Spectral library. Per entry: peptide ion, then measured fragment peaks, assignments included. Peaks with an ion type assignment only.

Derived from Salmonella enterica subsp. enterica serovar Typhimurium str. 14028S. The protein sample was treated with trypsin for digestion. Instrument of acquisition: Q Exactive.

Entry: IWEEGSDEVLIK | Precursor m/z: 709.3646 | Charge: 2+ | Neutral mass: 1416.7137
m/z	Abund %	annotation
129.103	3	y1-18
130.087	4	y1-17
147.113	9	y1
159.092	14	immonium W
229.118	1	int EV
241.084	1	int EE-18
245.078	2	int DE
259.094	1	int EE
260.197	4	y2
272.176	38	a2
288.134	3	int WE-28
300.171	34	b2
316.130	8	int WE
373.281	9	y3
389.130	2	int EGSD
429.213	8	b3
431.175	1	int SDEV
445.173	4	int WEE
472.353	6	y4
601.389	6	y5
716.417	6	y6
803.453	6	y7
860.476	33	y8
971.516	8	y9-18
989.515	51	y9
1045.447	3	b9
1100.545	22	y10-18
1118.558	100	y10
1158.527	2	b10
1287.597	13	y11-17
1304.631	17	y11
$$$$
Assignment confidence: 0.99

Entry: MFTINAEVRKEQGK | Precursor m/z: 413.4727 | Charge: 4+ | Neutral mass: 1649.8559
m/z	Abund %	annotation
120.081	26	immonium F
129.103	5	y1-18
130.086	3	y1-17
147.113	2	y1
158.093	2	int NA-28
186.088	2	int NA
186.124	2	y2-18
187.144	30	int TI-28
197.129	2	int TI-18
204.134	4	y2
215.140	4	int TI
221.129	8	int FT-28
228.134	1	int IN
231.113	2	int FT-18
249.124	4	int FT
251.121	22	a2
279.117	6	b2
314.182	1	y3-18
315.131	2	int NAE
315.166	1	y3-17
332.192	2	y3
362.151	3	b3-18
380.164	3	b3
461.232	2	y4
514.286	1	y9-17(2+)
570.812	4	y10-18(2+)
627.348	1	y11-18(2+)
677.873	1	y12-18(2+)
745.429	1	y6
844.496	22	y7
955.534	7	y8-18
956.523	1	y8-17
973.543	17	y8
1026.561	3	y9-18
1044.585	32	y9
1141.599	33	y10-17
1158.622	100	y10
1254.679	12	y11-17
1271.706	41	y11
1355.734	8	y12-17
1372.750	25	y12
$$$$
Assignment confidence: 0.99

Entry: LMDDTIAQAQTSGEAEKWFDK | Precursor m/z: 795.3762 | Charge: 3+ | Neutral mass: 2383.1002
m/z	Abund %	annotation
187.144	2	int TI-28
197.129	2	int TI-18
200.103	10	int AQ
215.139	2	int TI
217.082	1	int DT
217.137	46	a2
231.061	2	int DD
245.132	12	b2
247.075	2	int MD
262.140	8	y2
271.140	3	int AQA
312.156	3	int DTI-18
313.189	3	int IAQ
314.098	7	int DDT-18
328.163	1	int QAQ
330.166	2	int DTI
332.109	13	int DDT
360.158	6	b3
362.102	5	int MDD
384.225	1	int IAQA
409.210	11	y3
445.195	9	int DDTI
463.148	4	int MDDT
475.186	4	b4
548.236	2	a5
558.218	8	b5-18
576.233	8	b5
595.286	15	y4
671.309	2	b6-18
689.318	2	b6
723.383	10	y5
760.354	2	b7
803.884	4	y14-18(2+)
852.423	7	y6
888.408	2	b8
923.461	12	y7
955.471	1	y17(2+)
1003.976	1	y18-18(2+)
1052.501	5	y8
1109.527	21	y9
1136.014	2	y20(2+)
1196.558	26	y10
1297.605	51	y11
1407.655	8	y12-18
1408.642	19	y12-17
1425.664	24	y12
1461.652	6	b14
1478.689	9	y13-18
1496.702	66	y13
1607.741	31	y14-17
1624.760	34	y14
1677.778	6	y15-18
1695.803	100	y15
1790.872	2	y16-18
1791.875	3	y16-18 isotope
1808.881	33	y16
1891.904	3	y17-18
1909.935	18	y17
2007.926	4	y18-17
2024.951	24	y18
2121.967	19	y19-18
2139.983	95	y19
2253.021	8	y20-18
2271.021	29	y20
$$$$
Assignment confidence: 0.99

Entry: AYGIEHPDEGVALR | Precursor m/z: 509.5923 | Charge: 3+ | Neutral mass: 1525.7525
m/z	Abund %	annotation
110.072	16	immonium H
136.076	53	immonium Y
143.118	4	int GI-28
171.113	2	int GI
175.119	4	y1
207.113	43	a2
228.134	3	int GVA
235.106	7	b2
239.114	2	int EH-28
249.098	5	int EH-18
267.109	9	int EH
292.130	2	b3
302.099	1	int DEG
359.242	2	y3
380.190	1	int IEH
428.728	7	y8(2+)
437.213	11	int GIEH
515.327	5	y5
637.825	2	y12-18(2+)
644.374	15	y6
728.361	4	y13(2+)
759.391	7	y7
856.452	100	y8
975.500	11	y9-18
993.509	33	y9
1104.541	9	y10-18
1122.560	10	y10
1235.640	5	y11
1292.660	86	y12
$$$$
Assignment confidence: 0.99